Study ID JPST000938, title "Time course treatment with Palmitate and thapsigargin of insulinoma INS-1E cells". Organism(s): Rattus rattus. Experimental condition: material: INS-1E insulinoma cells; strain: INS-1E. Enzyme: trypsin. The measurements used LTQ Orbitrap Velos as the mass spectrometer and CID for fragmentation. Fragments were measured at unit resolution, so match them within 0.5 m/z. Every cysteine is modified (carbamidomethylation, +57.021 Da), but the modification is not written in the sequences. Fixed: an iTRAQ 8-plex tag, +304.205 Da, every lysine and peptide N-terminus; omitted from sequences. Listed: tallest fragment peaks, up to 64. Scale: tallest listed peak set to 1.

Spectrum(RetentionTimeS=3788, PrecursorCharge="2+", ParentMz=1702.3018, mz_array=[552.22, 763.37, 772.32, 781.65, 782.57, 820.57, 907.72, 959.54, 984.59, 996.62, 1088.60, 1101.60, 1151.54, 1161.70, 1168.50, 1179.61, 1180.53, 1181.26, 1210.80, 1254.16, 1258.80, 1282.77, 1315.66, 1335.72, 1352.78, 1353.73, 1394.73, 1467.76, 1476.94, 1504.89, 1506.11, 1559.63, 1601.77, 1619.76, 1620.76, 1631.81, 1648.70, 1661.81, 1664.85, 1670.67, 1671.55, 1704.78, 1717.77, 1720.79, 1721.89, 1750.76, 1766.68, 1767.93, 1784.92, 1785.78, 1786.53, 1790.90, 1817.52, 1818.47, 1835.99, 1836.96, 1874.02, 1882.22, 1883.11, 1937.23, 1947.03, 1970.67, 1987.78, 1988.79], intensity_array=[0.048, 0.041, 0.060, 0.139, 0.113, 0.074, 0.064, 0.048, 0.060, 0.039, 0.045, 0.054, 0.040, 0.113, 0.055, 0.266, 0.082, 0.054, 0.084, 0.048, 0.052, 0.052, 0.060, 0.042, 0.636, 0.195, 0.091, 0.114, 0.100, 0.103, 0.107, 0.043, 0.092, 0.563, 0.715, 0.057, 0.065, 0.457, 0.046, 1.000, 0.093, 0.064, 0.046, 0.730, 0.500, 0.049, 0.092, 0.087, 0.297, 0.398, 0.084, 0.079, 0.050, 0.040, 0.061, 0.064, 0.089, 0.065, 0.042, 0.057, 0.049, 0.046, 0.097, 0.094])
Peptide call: FTLDCTHPVEDGIM(ox)DAANFEQFLQER - good
Mods: oxidation on M14
Intensity explained: 37%
From protein: Large ribosomal subunit protein eL22 (Rpl22, P47198)
Precursor neutral mass: 3402.589 Da
Stretches of unproven order: F1-D4, C5-H7, P8-E10, G12-M14, N18-E20, Q21-R26
Identified fragments: 763.37 b4-18 | 781.65 b4 | 820.57 y6 | 1151.54 a7 | 1161.70 b7-18 | 1179.61 b7 | 1180.53 b7+i | 1210.80 y9 | 1258.80 b8-18 | 1335.72 y11-17 | 1352.78 y11 | 1353.73 y11+i | 1467.76 y12 | 1476.94 y25^2 or a10 | 1504.89 b10 | 1601.77 b11-18 | 1619.76 b11 | 1767.93 y15-17 | 1784.92 y15 | 1785.78 y15+i